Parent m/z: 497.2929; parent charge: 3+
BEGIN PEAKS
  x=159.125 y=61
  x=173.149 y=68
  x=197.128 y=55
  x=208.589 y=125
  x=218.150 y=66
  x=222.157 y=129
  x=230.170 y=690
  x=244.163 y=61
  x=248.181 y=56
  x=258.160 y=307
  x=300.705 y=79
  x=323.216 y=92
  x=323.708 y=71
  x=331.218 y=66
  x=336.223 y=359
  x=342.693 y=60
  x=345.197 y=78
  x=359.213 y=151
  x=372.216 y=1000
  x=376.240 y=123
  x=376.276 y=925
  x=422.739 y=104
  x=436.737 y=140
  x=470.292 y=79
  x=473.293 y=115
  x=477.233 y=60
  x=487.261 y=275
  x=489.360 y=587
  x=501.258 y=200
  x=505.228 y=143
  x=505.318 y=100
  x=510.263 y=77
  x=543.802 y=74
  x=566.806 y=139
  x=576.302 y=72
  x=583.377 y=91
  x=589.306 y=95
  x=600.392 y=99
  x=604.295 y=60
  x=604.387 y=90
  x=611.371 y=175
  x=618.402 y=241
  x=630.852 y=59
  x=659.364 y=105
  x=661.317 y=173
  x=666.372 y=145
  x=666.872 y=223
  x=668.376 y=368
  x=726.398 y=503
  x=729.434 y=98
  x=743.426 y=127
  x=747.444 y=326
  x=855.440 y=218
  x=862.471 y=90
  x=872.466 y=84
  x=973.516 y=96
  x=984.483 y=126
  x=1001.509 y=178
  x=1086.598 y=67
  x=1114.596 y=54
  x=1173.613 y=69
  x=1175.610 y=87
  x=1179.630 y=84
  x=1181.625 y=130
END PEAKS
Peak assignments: y1 376.276, y2 489.360, y3 618.402, y4 747.444, y5 862.471, b1 359.213, b2^2 258.160, b4 743.426, b4^2 372.216, b5 872.466, b5^2 436.737, b6 1001.509, b6^2 501.258, b7 1114.596, y3-H2O 600.392, y4-H2O 729.434, b3-NH3 611.371, b4-NH3 726.398, b5-NH3 855.440, b6-NH3 984.483, a1 331.218, a6 973.516, a7 1086.598, cleaved tag 230.170
Putative peptide: (+229.16)-ERLDEELK(+229.16) - confident
PTMs: a TMT 6/10/11-plex tag on the N-terminus and a TMT 6/10/11-plex tag on K8
Elemental formula: C59[13C]8H114N14[15N]2O21
Theoretical neutral mass: 1488.8554 Da
Mass error: +1.0 ppm
Intensity explained: 59%
Cleavages seen: 7 of 7
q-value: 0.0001
Stretches of unproven order: none

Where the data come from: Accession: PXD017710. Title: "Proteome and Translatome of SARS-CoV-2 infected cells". Material from Homo sapiens was analysed. Methanol/chloroform precipitation, urea lysis, LysC/trypsin digestion, C18 SepPak desalting, TMT labelling, pooling, high-pH reversed-phase fractionation (8 fractions); Q Exactive HF. Conditions of this sample: run type: fraction series; material: cells; fraction: 1. Digest: trypsin. Which instrument and fragmentation? Q Exactive HF and HCD.